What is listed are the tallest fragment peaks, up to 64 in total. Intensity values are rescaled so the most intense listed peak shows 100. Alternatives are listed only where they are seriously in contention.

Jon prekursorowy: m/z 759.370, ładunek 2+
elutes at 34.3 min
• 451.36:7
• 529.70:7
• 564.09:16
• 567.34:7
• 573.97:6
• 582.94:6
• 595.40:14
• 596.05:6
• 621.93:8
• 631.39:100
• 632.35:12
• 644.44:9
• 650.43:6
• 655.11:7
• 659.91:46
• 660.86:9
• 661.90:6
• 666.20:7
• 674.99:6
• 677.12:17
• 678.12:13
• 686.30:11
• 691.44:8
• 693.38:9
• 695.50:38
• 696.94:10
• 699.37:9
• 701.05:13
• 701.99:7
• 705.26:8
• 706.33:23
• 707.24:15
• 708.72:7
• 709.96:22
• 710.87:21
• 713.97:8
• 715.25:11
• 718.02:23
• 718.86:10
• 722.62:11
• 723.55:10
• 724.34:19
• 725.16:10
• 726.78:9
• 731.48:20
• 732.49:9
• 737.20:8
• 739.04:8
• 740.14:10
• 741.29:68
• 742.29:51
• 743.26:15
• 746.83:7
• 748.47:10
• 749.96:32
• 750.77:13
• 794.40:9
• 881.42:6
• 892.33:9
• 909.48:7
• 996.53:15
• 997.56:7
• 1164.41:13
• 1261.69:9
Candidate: GAAGPPASDGSAQLYR
P(correct): 99%
Formula: C64H100N20O23 | Monoisotopic mass: 1516.7270 Da | Bond coverage: 9 of 15 | Observed mass: 1516.725 Da | Stretches of unproven order: G1-A2, P6-A7, A12-R16
Labelled peaks: {"y11²⁺": 582.94, "y12²⁺": 631.39, "y5": 650.43, "y13²⁺": 659.91, "y14²⁺": 695.50, "b9-H2O": 706.33, "b9": 724.34, "b9 iso1": 725.16, "y6": 737.20, "precursor-H2O²⁺": 749.96, "y7": 794.40, "y8-NH3": 892.33, "y8": 909.48, "y9": 996.53, "y9 iso1": 997.56, "y11": 1164.41, "y12": 1261.69}

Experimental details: The digesting enzyme was trypsin. Fragmentation was carried out by CID. Fragment masses are of low resolution, good to about 0.5 m/z.